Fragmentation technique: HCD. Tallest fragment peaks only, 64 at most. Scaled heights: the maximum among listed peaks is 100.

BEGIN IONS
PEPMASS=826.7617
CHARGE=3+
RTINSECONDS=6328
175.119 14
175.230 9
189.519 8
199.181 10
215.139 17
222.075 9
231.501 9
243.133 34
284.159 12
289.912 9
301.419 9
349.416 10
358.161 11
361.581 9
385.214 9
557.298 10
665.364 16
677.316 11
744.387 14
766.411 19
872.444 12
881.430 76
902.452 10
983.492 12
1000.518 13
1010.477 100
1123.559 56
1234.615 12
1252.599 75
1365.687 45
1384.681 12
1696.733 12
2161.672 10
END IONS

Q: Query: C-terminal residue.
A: Arginine, R.

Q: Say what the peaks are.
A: y1 +R 175.119 | y5 665.364 | y6 +T 766.411 | y7 +D 881.430 | y8 +E 1010.477 | y9 +I 1123.559 | y10 +E 1252.599 | y11 +I 1365.687 | b7 744.387 | b8 +Q 872.444 | b3-H2O 284.159 | int. TI 215.139 | int. IE 243.133 | int. IED 358.161

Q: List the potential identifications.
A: STITNNIQQIIEIEDTFETLR
Confidence: confident

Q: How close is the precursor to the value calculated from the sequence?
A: Calculated m/z 826.7623 implies an error of -0.7 ppm.

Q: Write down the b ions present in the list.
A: b7 and b8.